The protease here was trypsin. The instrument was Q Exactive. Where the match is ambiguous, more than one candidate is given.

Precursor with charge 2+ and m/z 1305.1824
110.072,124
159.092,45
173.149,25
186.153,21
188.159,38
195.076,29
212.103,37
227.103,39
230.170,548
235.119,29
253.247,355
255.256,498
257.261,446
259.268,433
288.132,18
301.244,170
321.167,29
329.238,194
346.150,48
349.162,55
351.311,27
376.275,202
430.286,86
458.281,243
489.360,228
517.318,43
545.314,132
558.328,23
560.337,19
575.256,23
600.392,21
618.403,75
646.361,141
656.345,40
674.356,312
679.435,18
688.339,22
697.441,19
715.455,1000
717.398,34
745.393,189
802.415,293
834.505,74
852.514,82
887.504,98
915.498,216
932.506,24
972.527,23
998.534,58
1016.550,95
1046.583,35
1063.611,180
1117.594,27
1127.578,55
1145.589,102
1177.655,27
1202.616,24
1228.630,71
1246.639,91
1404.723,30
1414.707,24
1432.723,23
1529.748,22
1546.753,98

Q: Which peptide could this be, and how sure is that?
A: [TMT6plex]-VESEAGLTETWNPNHPELK[TMT6plex] (prob. 99%)

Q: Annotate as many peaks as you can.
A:
376.275  y1+
489.360  y2+
618.403  y3+
715.455  y4+
852.514  y5+
1063.611  y7+
1177.655  y8+
329.238  b1+
458.281  b2+
545.314  b3+
674.356  b4+
745.393  b5+
802.415  b6+
915.498  b7+
1016.550  b8+
1145.589  b9+
1246.639  b10+
1432.723  b11+
1546.753  b12+
600.392  y3-H2O+
697.441  y4-H2O+
834.505  y5-H2O+
1046.583  y7-NH3+
656.345  b4-H2O+
998.534  b8-H2O+
1127.578  b9-H2O+
1228.630  b10-H2O+
1414.707  b11-H2O+
301.244  a1+
430.286  a2+
517.318  a3+
646.361  a4+
717.398  a5+
887.504  a7+
1117.594  a9+
1404.723  a11+
212.103  int(NP)
227.103  int(PE)
235.119  int(HP)
288.132  int(TW)
349.162  int(PNH)
575.256  int(PNHPE)
688.339  int(PNHPEL)
110.072  imm. H
159.092  imm. W
230.170  intact tag

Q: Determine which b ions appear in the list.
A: b1, b2, b3, b4, b5, b6, b7, b8, b9, b10, b11 and b12.

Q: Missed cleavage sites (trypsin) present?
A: Count: 0.